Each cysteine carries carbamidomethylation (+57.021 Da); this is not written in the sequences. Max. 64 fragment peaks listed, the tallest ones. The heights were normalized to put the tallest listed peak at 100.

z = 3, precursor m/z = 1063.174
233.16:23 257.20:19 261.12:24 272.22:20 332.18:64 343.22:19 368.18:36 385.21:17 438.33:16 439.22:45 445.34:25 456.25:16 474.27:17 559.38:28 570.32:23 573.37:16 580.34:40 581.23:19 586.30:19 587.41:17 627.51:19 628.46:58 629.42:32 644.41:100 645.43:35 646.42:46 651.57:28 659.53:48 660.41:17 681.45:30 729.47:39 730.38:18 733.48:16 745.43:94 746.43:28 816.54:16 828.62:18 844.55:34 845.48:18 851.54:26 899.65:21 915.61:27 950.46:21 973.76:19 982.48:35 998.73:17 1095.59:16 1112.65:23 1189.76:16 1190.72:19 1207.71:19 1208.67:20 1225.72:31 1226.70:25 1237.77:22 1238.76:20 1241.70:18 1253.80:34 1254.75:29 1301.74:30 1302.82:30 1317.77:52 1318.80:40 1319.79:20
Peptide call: QQQAMYTGFGLPYALNSPSAM(ox)AVTPGM(ox)APR, 0.98
Modified residues: oxidation on M21 and oxidation on M27
Formula: C139H215N37O43S3
Backbone bonds with an ion: 14 of 29
Neutral mass: 3186.500 Da
Residues whose order the peaks leave open: M5-T7, G8-G10, P12-A14, L15-S17, P18-M21, P25-M27, P29-R30
Annotated peaks:
257.20,b_2
272.22,y_2
343.22,y_3
385.21,b_3
438.33,b_4-H2O
456.25,b_4
559.38,a_5
570.32,b_5-NH3
644.41,y_6
645.43,y_6 iso1
659.53,y_13²⁺
733.48,b_6-NH3
745.43,y_7
746.43,y_7 iso1
816.54,y_16²⁺
844.55,y_8
845.48,y_8 iso1
851.54,b_7
915.61,y_9
1095.59,b_10-NH3
1112.65,b_10
1207.71,b_11-H2O
1208.67,b_11-NH3
1225.72,b_11
1226.70,b_11 iso1
1317.77,y_13
1318.80,y_13 iso1

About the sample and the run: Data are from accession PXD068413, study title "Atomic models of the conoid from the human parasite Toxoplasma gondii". The sample is from Toxoplasma gondii. Peptides were generated by digestion with trypsin. The instrument used was Orbitrap Eclipse. Expect fragment mass errors of up to 0.5 m/z.